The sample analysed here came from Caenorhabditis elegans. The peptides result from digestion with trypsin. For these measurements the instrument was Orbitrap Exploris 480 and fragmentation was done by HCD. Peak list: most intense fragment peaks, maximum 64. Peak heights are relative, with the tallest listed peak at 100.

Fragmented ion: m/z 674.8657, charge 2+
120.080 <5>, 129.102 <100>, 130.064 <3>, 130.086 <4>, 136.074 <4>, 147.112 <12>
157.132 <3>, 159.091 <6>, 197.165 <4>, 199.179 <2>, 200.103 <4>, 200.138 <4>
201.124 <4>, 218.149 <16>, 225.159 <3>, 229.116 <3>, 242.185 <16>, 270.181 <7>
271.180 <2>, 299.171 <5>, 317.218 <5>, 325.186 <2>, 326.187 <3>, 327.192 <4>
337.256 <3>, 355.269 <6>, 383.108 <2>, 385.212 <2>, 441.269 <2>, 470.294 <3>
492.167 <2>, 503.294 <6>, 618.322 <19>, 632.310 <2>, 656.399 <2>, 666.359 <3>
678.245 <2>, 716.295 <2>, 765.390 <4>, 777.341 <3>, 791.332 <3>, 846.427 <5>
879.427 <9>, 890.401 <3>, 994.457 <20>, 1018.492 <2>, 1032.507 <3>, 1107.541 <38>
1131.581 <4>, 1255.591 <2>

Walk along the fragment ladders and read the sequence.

The precursor ion at m/z 674.8657 carries charge 2+, so its neutral mass is 1347.717 Da.

y fragments, read from the C-terminus, starting with one water and one proton (19.018):
y1 147.112: +128.094 = K
y2 218.149: +71.037 = A
y3 317.218: +99.069 = V
y4 503.294: +186.076 = W
y5 618.322: +115.028 = D
y6 765.390: +147.068 = F
y7 879.427: +114.037 = N
y8 994.457: +115.030 = D
y9 1107.541: +113.084 = L/I
Spacing between the final y ion and MH+: 241.18 = a gap (could be K + L/I, in either order)

b-ion ladder, read starting at the N-terminus, from a single proton (1.007):
b2 242.185: +241.178 = a gap (could be K + L/I, in either order)
b3 355.269: +113.084 = L/I
b4 470.294: +115.025 = D
b ion 846.427: +376.133 = a gap (residues unknown)
b ion 1032.507: +186.080 = W
b ion 1131.581: +99.074 = V
Difference between MH+ less water and the last b ion: 199.13 = a gap (could be A + K, in either order)

So far the sequence reads <gap 241.178>LDNFDWVAK, with masses in place of the unread parts. L is written for L/I.

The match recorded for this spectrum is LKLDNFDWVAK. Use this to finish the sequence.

The gap of 241.178 is LK, calculated 241.179.
Its calculated mass is 1347.719 Da, and the precursor gives 1347.717.

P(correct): 99%
Fragment ions: 129.10 [y_1-H2O] | 1107.54 [y_9] | 994.46 [y_8] | 618.32 [y_5] | 242.19 [b_2] | 218.15 [y_2] | 147.11 [y_1] | 879.43 [y_7] | 503.29 [y_4] | 355.27 [b_3] | 159.09 [immonium W] | 846.43 [b_7] | 317.22 [y_3] | 120.08 [immonium F] | 130.09 [y_1-NH3] | 200.14 [y_2-H2O] | 1131.58 [b_9] | 201.12 [y_2-NH3] | 765.39 [y_6] | 1032.51 [b_8] | 225.16 [b_2-NH3] | 337.26 [b_3-H2O] | 229.12 [internal LD] | 470.29 [b_4] | 492.17 [internal DNFD]